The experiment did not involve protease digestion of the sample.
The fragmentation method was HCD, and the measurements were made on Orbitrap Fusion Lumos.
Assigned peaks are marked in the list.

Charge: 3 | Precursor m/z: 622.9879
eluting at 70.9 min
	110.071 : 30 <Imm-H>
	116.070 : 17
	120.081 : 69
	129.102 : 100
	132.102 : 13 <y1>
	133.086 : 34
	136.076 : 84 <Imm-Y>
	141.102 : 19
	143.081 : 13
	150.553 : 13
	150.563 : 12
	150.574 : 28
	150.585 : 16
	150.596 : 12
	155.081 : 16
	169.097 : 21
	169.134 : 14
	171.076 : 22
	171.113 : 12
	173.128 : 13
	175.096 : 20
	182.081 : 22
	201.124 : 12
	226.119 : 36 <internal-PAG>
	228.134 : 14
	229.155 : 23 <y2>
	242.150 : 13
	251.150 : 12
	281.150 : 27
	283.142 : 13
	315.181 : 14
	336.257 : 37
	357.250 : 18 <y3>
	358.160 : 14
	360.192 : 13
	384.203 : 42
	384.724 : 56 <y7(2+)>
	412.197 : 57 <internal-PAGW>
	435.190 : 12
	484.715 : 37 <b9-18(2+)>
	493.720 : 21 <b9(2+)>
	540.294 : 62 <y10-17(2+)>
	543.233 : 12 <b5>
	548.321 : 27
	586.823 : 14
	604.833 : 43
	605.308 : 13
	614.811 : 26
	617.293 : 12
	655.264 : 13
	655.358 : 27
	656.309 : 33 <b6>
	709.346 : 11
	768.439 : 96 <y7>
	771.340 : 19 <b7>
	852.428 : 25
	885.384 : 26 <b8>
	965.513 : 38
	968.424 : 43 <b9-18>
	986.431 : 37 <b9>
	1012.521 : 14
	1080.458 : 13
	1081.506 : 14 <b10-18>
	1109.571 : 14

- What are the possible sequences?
  NHGYALDNTLPAGWKPL
How sure: secure

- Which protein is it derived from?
  Carbamoyl-phosphate synthase [ammonia], mitochondrial (CPS1, P31327), residues 336 to 352.

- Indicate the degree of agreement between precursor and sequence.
  Taking 622.9881 as the calculated m/z, the error equals -0.3 ppm.